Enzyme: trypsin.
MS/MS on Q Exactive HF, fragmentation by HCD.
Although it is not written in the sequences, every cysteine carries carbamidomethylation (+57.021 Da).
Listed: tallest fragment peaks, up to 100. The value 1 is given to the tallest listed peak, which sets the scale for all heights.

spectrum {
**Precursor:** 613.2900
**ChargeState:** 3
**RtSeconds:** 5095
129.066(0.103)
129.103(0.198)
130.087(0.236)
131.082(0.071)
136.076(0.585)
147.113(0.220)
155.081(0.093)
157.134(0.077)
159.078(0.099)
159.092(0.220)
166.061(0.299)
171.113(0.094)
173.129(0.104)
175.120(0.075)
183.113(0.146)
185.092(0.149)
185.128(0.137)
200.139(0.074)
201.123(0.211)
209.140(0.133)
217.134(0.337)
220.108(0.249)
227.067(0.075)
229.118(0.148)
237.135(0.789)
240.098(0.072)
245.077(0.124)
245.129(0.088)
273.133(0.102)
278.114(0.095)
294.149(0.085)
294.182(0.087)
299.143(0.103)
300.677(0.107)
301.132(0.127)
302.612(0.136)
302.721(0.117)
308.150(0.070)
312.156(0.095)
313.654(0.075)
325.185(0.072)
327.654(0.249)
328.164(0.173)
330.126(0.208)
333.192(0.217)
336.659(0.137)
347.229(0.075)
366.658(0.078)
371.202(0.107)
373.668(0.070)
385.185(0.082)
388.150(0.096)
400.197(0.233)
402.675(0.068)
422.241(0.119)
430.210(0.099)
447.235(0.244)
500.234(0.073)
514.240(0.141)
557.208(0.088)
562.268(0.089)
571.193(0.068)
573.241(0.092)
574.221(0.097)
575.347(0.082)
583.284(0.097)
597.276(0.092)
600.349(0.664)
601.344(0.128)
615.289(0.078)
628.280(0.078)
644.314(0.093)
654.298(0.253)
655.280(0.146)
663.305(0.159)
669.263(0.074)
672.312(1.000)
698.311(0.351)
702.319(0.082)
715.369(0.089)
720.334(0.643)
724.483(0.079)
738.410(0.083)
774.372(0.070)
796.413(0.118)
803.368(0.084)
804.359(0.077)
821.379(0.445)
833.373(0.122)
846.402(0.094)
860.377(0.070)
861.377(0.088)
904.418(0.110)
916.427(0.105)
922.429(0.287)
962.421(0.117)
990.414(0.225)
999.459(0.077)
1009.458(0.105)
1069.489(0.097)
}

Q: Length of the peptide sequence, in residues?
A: Peptide length = 16 residues.

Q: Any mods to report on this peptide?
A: Modifications to report: none.

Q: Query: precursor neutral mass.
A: The value is 1836.848 Da, the product of (m/z − 1.00728) and 3.

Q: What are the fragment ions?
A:
y1 147.113
y2 333.192
y3 447.235
y4 562.268
y5 663.305
y6 720.334
y7 821.379
y8 922.429
y9 1069.489
b2 237.135
b3 400.197
b4 514.240
b5 615.289
b5^2+ 308.150
b6 672.312
b6^2+ 336.659
b7^2+ 385.185
b8 916.427
y1-H2O 129.103
y1-NH3 130.087
y3-NH3 430.210
y6-H2O 702.319
y7-H2O 803.368
y7-NH3 804.359
y7-NH3^2+ 402.675
y8-H2O 904.418
y15-NH3^2+ 861.377
b5-H2O 597.276
b5-H2O^2+ 299.143
b6-H2O 654.298
b6-NH3 655.280
b6-H2O^2+ 327.654
b9-H2O 999.459
b9-H2O^2+ 500.234
a2 209.140
a6 644.314
internal-TG-CO 131.082
internal-GP 155.081
internal-TG 159.078
internal-PF-CO 217.134
internal-PF 245.129
internal-HY-CO 273.133
internal-YN 278.114
internal-HY 301.132
imm Y 136.076
imm W 159.092

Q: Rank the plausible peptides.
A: VHYNTGPFTTGTDNWK (99%)